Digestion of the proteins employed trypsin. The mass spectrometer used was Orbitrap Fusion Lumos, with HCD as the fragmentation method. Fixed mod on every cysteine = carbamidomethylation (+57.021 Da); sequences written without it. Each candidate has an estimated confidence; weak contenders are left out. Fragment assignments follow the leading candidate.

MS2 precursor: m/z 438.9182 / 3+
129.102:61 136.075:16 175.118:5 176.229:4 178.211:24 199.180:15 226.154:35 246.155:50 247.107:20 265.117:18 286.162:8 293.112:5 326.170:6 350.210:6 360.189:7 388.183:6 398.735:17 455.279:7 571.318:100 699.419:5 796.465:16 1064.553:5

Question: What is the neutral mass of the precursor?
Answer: Neutral mass: 1313.733 Da; formula: (m/z − 1.00728) × 3.

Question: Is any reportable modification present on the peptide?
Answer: No, none to report.

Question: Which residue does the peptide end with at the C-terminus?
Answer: Residue: arginine (R).

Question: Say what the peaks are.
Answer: 175.118 [y1 +R], 246.155 [y2 +A], 571.318 [y5 +PLD], 286.162 [y5 2+], 699.419 [y6 +K], 350.210 [y6 2+], 796.465 [y7 +P], 398.735 [y7 2+], 455.279 [y8 2+ +I], 293.112 [b2 +EY], 388.183 [b3-H2O], 265.117 [a2], 226.154 [int. PK], 326.170 [int. PLD], 136.075 [immonium Y]

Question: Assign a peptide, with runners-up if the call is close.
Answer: EYIIPKPLDAR [confident, 99%]

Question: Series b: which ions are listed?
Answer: b2.

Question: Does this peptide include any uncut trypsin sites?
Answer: No, none.